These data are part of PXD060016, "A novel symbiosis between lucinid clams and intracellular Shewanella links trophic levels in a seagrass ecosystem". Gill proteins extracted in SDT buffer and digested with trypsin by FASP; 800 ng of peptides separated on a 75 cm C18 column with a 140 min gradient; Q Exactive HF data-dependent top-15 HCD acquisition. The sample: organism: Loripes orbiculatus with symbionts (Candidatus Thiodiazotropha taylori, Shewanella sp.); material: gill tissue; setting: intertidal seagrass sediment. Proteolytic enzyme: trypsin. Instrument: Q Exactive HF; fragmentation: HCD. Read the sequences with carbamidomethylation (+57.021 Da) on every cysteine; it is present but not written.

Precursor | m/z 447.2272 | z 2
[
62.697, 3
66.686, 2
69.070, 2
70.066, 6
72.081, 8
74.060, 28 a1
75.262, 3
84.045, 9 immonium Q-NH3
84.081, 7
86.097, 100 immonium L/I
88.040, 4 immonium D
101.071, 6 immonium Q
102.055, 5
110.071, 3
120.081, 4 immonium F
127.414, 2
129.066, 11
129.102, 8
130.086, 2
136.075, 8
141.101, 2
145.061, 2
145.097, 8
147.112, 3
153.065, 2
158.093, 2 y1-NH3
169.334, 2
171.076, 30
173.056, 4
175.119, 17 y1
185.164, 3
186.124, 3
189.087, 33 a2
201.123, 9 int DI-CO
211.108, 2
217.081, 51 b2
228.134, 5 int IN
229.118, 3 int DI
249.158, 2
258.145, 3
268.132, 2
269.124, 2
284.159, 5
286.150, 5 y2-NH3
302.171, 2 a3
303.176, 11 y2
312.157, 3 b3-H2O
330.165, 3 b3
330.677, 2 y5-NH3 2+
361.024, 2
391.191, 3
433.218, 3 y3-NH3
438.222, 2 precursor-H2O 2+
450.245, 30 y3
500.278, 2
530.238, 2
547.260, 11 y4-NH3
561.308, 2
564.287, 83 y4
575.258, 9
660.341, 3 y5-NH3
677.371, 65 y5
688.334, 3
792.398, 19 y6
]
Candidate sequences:
1. TDINFQR, probability 0.99
Calculated mass: 892.4403 Da; Precursor error: -0.5 ppm; Matched intensity: 76%; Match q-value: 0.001; Measured neutral mass: 892.440 Da; Residues whose order the peaks leave open: none